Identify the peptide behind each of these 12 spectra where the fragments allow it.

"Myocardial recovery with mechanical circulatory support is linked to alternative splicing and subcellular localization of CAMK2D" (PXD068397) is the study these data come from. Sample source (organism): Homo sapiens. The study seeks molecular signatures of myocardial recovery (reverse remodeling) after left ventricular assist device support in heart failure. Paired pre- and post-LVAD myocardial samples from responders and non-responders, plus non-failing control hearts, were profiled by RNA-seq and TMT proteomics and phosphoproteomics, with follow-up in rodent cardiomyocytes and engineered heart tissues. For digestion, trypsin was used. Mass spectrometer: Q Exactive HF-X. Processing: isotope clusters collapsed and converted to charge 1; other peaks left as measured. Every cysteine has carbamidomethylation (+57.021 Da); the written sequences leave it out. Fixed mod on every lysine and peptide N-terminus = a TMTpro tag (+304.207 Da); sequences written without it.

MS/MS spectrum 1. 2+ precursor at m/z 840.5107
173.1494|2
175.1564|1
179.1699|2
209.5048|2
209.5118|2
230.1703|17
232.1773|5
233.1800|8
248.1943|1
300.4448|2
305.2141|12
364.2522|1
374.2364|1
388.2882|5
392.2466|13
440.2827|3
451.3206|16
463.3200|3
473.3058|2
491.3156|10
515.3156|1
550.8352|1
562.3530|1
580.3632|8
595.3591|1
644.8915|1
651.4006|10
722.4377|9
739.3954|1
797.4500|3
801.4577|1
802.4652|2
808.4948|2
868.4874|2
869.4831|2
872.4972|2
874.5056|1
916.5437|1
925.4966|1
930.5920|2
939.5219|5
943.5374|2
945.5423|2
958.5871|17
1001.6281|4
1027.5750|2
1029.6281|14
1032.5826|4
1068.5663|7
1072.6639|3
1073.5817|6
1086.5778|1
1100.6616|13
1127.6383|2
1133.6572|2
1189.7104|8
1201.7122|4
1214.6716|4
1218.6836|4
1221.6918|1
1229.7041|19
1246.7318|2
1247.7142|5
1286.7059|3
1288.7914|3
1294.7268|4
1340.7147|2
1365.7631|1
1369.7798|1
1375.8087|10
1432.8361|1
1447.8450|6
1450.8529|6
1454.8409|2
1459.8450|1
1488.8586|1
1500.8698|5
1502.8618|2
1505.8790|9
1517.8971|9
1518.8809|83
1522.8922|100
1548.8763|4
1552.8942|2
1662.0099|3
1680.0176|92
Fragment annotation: none
Possible peptides: unidentified

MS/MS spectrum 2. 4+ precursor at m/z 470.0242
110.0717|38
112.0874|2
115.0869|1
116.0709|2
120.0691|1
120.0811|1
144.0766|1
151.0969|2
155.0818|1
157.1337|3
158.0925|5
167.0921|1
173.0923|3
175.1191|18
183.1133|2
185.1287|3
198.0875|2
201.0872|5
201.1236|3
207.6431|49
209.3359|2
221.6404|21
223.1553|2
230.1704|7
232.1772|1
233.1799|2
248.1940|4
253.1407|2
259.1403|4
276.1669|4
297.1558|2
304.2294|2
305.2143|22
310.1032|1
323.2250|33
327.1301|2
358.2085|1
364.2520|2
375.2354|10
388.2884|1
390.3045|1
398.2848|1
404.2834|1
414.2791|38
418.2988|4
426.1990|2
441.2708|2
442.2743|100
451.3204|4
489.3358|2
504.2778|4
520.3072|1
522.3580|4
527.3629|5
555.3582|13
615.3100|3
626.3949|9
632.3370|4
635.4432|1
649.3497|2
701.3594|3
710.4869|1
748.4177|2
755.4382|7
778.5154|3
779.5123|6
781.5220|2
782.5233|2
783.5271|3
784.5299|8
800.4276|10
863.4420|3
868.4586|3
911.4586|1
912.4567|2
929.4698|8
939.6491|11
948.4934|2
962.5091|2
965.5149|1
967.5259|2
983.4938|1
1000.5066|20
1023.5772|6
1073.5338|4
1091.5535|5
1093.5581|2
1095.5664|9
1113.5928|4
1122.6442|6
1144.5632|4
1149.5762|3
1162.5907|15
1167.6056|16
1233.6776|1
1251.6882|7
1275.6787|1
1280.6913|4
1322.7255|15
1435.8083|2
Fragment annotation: none
Possible peptides: unidentified

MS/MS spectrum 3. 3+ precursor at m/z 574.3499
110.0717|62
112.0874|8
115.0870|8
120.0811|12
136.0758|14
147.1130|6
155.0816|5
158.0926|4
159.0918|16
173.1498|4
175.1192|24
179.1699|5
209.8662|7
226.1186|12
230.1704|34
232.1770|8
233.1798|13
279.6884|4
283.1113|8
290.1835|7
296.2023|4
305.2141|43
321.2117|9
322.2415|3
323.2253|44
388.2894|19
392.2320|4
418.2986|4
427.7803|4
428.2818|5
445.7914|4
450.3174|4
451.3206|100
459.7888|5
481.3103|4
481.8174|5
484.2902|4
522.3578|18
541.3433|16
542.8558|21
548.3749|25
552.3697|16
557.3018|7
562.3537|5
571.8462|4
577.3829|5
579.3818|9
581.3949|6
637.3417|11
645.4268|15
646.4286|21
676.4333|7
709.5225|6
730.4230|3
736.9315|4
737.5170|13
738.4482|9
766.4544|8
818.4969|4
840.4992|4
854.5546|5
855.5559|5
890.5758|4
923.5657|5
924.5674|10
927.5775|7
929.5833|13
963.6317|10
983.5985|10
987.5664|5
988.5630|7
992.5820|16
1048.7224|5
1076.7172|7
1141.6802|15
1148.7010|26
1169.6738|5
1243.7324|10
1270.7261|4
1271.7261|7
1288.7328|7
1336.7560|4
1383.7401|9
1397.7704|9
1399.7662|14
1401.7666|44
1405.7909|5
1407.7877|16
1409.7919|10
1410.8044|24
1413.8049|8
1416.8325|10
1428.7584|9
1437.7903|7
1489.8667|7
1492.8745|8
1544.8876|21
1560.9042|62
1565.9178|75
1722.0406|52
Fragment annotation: none
Possible peptides: no peptide assigned

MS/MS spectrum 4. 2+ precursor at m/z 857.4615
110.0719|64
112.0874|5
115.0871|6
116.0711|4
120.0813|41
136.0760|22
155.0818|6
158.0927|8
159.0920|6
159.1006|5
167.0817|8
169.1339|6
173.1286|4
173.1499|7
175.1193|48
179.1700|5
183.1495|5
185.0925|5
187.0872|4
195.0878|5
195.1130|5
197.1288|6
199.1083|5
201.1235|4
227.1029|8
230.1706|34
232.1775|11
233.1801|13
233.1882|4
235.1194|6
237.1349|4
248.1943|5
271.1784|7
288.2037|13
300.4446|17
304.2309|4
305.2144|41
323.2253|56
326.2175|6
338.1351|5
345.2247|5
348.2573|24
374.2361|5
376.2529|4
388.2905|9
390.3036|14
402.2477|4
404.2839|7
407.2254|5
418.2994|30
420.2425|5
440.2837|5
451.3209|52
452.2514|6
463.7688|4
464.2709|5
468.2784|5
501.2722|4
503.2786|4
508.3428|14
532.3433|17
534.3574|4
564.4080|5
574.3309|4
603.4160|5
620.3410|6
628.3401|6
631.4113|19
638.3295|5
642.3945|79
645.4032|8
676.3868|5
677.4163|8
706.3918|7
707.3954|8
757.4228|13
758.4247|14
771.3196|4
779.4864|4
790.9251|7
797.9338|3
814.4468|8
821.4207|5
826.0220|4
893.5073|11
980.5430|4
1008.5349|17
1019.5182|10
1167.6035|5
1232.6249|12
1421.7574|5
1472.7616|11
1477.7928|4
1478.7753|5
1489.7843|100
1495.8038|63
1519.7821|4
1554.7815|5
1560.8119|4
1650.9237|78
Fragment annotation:
y1 +R 175.12
y2 +I 288.20
y6 706.39
y7 +D 821.42
b1 +L 418.30
b2 +N 532.34
b3 +V 631.41
b5 +FD 893.51
b6 +D 1008.53
y1-NH3 158.09
y2-NH3 271.18
y6-CH4SO 642.39
y7-CH4SO 757.42
y9-CH4SO 1019.52
y11-CH4SO 1232.62
a1 390.30
a3 603.42
a6 980.54
R-NH3 immonium 112.09
F immonium 120.08
intact tag 305.21
Possible peptides:
- LNVFDDGTLM[+15.9949]IR, probability 0.80

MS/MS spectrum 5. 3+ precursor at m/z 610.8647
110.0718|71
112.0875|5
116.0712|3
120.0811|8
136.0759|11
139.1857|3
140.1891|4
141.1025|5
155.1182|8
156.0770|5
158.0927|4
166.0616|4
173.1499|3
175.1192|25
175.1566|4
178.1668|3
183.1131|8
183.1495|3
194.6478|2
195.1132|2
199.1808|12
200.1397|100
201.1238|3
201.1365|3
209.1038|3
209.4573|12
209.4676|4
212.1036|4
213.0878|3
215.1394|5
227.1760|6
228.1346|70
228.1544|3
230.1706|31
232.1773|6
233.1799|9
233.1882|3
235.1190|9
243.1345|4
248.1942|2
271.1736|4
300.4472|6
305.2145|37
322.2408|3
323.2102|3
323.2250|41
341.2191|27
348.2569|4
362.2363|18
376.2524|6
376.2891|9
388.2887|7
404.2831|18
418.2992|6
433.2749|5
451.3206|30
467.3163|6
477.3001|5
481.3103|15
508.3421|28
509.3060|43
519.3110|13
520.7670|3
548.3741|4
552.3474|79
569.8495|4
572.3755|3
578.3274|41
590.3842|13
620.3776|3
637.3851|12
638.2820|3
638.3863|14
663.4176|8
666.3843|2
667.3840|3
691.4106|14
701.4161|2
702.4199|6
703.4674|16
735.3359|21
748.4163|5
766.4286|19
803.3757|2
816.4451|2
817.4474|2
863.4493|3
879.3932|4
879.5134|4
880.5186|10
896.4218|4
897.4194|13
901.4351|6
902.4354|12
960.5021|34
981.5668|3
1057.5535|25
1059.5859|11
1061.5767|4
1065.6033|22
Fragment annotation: none
Possible peptides: unidentified

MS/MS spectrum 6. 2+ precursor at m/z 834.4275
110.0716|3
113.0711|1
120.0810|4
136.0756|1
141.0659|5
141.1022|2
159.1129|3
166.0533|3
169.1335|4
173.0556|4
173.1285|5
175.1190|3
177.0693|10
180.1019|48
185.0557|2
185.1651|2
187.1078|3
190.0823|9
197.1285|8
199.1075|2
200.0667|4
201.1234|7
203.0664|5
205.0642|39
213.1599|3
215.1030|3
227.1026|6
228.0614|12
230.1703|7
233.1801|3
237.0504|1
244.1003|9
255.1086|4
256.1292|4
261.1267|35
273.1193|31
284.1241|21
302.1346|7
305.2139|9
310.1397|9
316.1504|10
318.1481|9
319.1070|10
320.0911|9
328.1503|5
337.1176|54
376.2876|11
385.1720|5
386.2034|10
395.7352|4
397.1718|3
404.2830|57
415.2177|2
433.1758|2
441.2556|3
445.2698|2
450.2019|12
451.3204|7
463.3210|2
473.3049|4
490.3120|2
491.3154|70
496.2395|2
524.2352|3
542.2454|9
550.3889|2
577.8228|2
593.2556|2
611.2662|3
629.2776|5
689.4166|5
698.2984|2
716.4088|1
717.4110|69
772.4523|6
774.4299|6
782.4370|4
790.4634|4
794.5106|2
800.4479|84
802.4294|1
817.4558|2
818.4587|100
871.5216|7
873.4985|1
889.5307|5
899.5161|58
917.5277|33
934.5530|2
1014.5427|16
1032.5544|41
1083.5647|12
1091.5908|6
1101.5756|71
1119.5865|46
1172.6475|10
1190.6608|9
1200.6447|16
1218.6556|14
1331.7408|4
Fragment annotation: none
Possible peptides: unknown

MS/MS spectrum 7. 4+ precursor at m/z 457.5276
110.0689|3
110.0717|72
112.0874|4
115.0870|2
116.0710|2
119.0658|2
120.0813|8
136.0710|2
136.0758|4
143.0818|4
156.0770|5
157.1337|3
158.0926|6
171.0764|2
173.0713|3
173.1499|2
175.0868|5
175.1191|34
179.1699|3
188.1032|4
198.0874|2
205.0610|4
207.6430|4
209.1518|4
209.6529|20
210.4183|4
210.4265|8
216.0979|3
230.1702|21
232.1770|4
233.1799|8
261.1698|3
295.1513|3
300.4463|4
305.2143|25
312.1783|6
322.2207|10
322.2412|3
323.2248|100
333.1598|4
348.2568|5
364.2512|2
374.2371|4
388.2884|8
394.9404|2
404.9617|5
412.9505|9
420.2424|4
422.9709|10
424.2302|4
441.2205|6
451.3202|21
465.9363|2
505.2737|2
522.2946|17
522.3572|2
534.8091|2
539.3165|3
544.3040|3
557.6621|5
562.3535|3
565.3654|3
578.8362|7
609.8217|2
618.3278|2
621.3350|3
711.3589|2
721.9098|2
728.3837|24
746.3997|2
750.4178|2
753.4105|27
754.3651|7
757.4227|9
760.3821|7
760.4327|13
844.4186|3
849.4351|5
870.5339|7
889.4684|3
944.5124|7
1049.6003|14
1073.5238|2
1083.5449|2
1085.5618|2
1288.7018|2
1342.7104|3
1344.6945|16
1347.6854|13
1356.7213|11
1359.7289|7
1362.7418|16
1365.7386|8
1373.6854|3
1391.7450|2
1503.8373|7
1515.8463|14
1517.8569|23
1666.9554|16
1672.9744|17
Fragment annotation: none
Possible peptides: no reliable match

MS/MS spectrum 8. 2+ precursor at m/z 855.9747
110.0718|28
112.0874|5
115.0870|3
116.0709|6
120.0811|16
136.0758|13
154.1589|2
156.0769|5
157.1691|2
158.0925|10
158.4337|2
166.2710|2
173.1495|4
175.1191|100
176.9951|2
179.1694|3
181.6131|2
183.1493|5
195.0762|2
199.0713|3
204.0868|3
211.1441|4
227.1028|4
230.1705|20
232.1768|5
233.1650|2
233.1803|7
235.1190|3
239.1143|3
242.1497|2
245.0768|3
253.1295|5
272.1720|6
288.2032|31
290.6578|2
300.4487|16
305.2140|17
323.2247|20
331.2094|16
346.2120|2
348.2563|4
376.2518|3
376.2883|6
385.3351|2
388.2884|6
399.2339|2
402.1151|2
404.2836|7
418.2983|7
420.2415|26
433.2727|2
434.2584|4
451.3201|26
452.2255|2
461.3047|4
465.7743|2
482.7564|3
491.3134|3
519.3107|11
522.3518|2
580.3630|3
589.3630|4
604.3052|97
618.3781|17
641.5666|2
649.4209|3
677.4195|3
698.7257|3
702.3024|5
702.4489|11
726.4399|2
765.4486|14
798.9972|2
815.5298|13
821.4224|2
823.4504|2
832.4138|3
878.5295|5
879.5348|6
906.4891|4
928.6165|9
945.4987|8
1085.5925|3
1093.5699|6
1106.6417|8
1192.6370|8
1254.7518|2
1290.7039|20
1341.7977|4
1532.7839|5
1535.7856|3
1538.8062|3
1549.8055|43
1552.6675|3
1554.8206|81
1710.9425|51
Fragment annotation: none
Possible peptides: unassigned

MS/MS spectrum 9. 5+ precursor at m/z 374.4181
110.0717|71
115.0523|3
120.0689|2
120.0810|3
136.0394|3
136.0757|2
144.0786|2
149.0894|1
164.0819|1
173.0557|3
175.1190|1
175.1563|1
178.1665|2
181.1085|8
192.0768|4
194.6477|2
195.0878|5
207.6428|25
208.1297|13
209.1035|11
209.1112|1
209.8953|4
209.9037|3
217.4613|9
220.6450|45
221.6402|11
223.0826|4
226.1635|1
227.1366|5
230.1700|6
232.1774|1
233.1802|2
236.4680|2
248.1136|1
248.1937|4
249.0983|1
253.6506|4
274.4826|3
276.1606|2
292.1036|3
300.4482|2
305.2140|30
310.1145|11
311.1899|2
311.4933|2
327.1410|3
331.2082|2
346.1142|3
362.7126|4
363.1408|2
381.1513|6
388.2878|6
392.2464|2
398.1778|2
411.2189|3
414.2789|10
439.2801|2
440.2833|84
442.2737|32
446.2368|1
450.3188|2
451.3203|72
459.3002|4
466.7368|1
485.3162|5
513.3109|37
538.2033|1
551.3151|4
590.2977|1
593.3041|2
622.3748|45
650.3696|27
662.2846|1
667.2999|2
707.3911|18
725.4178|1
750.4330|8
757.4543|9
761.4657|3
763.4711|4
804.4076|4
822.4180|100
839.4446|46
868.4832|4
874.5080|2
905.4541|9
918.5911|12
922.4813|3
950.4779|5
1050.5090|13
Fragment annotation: none
Possible peptides: unidentified

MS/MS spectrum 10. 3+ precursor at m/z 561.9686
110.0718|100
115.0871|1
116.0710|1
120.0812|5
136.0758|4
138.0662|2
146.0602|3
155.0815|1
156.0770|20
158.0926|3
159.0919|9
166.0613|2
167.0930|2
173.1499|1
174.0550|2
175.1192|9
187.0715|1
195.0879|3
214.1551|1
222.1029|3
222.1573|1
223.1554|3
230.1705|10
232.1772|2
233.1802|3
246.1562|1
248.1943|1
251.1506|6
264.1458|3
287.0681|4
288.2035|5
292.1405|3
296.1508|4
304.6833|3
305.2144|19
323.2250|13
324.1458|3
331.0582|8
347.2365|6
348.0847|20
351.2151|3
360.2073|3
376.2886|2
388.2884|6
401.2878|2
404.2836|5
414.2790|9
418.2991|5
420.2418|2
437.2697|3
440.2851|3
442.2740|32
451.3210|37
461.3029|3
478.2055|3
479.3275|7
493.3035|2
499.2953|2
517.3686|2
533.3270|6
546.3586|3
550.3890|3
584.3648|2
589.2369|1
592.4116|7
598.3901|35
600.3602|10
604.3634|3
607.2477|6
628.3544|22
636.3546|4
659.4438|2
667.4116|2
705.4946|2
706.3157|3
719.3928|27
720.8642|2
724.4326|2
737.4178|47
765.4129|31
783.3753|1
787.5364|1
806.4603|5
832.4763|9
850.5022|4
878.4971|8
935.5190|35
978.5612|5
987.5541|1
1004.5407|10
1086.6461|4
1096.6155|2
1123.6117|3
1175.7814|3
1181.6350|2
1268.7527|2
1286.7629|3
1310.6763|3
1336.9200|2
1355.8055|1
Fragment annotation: none
Possible peptides: unidentified

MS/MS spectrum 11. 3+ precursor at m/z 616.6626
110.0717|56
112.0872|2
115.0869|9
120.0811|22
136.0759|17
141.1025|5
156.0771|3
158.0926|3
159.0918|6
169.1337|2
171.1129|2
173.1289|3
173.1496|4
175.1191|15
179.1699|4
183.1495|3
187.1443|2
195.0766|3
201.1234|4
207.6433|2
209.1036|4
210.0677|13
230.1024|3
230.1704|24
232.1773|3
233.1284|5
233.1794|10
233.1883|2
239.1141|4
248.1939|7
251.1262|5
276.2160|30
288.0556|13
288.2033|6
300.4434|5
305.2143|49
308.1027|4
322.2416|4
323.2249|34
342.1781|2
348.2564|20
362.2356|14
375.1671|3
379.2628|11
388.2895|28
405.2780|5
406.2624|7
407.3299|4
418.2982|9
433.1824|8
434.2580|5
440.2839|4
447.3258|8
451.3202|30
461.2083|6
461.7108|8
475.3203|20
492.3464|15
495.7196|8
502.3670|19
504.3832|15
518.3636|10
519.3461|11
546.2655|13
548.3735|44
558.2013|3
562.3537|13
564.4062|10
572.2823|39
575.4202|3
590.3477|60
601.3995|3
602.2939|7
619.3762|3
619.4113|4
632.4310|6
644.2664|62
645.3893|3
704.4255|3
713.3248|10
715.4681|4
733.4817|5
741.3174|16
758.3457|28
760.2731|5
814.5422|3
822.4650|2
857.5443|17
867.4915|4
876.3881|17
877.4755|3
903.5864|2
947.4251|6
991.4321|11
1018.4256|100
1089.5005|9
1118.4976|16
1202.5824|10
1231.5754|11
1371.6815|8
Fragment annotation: none
Possible peptides: not identified

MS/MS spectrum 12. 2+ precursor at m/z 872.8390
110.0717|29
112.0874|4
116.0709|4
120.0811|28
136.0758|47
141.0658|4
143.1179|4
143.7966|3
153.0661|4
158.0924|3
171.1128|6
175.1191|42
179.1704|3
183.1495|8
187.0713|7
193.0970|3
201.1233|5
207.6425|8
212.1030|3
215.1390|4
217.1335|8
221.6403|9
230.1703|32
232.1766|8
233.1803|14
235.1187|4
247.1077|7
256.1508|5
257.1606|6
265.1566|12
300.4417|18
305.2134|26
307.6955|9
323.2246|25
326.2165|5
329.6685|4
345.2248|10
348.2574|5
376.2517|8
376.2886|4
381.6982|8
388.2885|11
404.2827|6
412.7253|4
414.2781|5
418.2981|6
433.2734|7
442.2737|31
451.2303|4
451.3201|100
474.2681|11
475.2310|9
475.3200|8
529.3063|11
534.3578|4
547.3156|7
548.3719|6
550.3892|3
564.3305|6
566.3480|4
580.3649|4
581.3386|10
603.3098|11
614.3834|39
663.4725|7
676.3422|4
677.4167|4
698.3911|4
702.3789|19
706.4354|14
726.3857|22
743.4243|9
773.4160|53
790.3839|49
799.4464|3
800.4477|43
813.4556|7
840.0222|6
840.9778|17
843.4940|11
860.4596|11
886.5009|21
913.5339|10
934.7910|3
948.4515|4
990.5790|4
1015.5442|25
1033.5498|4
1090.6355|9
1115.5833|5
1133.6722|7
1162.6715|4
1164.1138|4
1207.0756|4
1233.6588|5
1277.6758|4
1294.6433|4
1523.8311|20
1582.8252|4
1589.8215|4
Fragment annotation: none
Possible peptides: unassigned